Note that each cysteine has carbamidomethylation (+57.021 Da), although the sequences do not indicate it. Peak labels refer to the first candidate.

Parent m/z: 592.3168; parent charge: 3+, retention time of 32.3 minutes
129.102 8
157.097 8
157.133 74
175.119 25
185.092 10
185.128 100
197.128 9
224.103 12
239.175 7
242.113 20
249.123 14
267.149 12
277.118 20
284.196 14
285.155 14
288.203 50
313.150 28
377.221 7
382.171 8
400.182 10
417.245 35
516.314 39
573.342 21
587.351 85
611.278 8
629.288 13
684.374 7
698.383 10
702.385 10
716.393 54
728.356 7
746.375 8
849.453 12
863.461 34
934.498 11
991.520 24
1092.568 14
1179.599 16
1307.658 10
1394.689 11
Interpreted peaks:
m/z 175.12: y1 +R
m/z 288.20: y2 +L
m/z 417.25: y3 +E
m/z 516.31: y4 +V
m/z 587.35: y5 +A
m/z 716.39: y6 +E
m/z 863.46: y7 +F
m/z 934.50: y8 +A
m/z 991.52: y9 +G
m/z 1092.57: y10 +T
m/z 1179.60: y11 +S
m/z 1307.66: y13 +GA
m/z 1394.69: y14 +S
m/z 746.38: y15^2+ +P
m/z 185.13: b2 +AL
m/z 284.20: b3 +V
m/z 698.38: y6-H2O
m/z 157.13: a2
m/z 157.10: int. PS-CO
m/z 185.09: int. PS
m/z 197.13: int. VP
m/z 224.10: int. PSG-H2O
m/z 242.11: int. PSG
m/z 249.12: int. FE-CO
m/z 277.12: int. FE
m/z 313.15: int. PSGA
m/z 400.18: int. PSGAS
Candidates, best first:
* ALVPSGASTGAFEAVELR	99%
Molecular formula: C78H127N21O26 | Calculated monoisotopic mass: 1773.9261 Da | Share of listed intensity explained: 85% | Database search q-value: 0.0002 | Source protein: Enolase (eno, A0A1H3A0H0) | Taxon: Tepidimicrobium xylanilyticum | Neutral mass: 1773.929 Da

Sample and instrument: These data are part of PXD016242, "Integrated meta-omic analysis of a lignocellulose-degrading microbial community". Digestion was done with trypsin. The peptide ions were fragmented by HCD; the mass spectrometer was Q Exactive.